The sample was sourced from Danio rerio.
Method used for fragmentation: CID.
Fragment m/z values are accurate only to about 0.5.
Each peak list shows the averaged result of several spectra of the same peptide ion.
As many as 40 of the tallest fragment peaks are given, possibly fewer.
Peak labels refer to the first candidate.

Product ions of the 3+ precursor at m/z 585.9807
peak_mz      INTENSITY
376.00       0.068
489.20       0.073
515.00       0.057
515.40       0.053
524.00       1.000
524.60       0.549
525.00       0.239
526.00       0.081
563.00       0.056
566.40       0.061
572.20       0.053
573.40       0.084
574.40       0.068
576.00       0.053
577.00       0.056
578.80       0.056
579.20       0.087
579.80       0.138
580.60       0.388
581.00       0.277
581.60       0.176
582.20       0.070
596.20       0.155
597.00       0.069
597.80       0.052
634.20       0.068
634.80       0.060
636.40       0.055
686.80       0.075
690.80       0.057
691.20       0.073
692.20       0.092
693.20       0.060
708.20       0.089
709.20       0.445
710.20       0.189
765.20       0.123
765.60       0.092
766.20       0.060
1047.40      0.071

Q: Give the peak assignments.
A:
376.00 → y3+
489.20 → y4+
524.00 → y9++
579.20 → b6-NH3+
580.60 → y10++
596.20 → b6+
634.20 → b12++
636.40 → y5+
690.80 → b13++
692.20 → b7-NH3+
708.20 → y13++
709.20 → b7+
710.20 → b7+ iso1
765.20 → y14++
1047.40 → y9+

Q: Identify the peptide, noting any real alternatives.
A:
  ILNPSAIPEGQFIDNK	high, 99%

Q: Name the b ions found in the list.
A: b6, b7, b12 and b13.

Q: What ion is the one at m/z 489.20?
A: m/z 489.20 is due to y4+, that is, the last 4 residues (IDNK), charge 1+.

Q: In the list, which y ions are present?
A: y3, y4, y5, y9, y10, y13 and y14.